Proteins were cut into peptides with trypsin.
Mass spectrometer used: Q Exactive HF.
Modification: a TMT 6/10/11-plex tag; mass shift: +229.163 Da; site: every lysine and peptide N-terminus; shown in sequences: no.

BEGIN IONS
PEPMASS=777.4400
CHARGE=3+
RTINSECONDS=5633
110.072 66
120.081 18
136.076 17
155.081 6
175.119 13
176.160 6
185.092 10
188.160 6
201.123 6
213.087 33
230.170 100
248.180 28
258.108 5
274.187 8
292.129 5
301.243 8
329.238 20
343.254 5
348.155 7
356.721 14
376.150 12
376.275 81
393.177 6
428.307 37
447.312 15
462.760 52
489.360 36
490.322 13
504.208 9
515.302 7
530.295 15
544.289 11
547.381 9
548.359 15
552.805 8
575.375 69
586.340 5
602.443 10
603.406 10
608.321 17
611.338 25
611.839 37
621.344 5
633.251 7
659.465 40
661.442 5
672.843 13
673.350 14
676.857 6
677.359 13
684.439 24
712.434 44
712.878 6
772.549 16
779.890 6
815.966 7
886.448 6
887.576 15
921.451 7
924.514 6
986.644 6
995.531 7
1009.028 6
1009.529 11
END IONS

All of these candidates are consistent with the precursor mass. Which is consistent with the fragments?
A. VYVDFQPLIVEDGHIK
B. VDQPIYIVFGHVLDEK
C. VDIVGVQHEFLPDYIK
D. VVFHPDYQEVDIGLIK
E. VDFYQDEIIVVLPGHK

Answer: D

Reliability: almost certain, 99%
Fragment assignments: 110.072 [H immonium] | 120.081 [F immonium] | 136.076 [Y immonium] | 185.092 [int. PD-CO] | 213.087 [int. PD] | 230.170 [whole tag] | 258.108 [int. QE] | 292.129 [int. YQ] | 301.243 [a1+] | 329.238 [b1+] | 356.721 [b4++] | 376.150 [int. PDY] | 376.275 [y1+] | 428.307 [b2+] | 462.760 [b6++] | 489.360 [y2+] | 504.208 [int. PDYQ] | 544.289 [b7++] | 547.381 [a3+] | 575.375 [b3+] | 602.443 [y3+] | 608.321 [b8++] | 633.251 [int. PDYQE] | 659.465 [y4+] | 672.843 [b9++] | 673.350 [b9++ isotope] | 684.439 [a4+] | 712.434 [b4+] | 772.549 [y5+] | 779.890 [b11++] | 887.576 [y6+] | 924.514 [b6+] | 986.644 [y7+]